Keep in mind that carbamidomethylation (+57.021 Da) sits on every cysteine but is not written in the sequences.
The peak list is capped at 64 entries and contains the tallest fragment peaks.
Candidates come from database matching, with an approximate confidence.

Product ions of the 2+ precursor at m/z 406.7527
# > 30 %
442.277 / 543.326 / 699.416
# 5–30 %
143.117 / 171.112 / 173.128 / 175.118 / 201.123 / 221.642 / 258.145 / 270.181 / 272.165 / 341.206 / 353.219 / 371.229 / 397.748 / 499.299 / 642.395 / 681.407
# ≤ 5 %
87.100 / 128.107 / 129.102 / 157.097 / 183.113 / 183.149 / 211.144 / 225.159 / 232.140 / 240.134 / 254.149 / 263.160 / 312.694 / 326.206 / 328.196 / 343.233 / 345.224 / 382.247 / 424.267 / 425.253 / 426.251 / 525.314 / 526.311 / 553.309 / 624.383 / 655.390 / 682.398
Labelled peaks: internal GV-CO 129.102, a2 143.117, internal GV 157.097, b2 171.112, internal VT-CO 173.128, y1 175.118, internal VT-H2O 183.113, internal PL-CO 183.149, internal VT 201.123, internal PL 211.144, y4++ 221.642, y2 232.140, internal GVT-H2O 240.134, internal GVT 258.145, y5-H2O++ 263.160, b3 270.181, y5++ 272.165, y6-H2O++ 312.694, y3-NH3 328.196, y7-H2O++ 341.206, a4 343.233, y3 345.224, b4-H2O 353.219, b4 371.229, parent-H2O++ 397.748, y4-H2O 424.267, y4-NH3 425.253, y4 442.277, y5-H2O 525.314, y5 543.326, y6-H2O 624.383, y6 642.395, y7-H2O 681.407, y7 699.416
Top candidate: LGVTPLGR
Est. probability: 99%
Molecular formula: C36H65N11O10
Monoisotopic mass: 811.4916 Da
Precursor mass error: -0.9 ppm
Backbone bonds with an ion: 7 of 7
Protein match: Transport permease protein (FEAC_26420, A0A0D8FRM3)
Residues: 89-96
Organism: Ferrimicrobium acidiphilum
Observed mass: 811.491 Da
Residues the ladder does not order: none

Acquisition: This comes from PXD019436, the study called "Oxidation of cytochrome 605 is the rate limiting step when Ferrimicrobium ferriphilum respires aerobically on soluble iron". The biological material was derived from Ferrimicrobium acidiphilum DSM 19497. Sample conditions: strain: DSM 19497; material: cells. Digestion of the proteins employed trypsin. Acquisition: HCD on Orbitrap Fusion.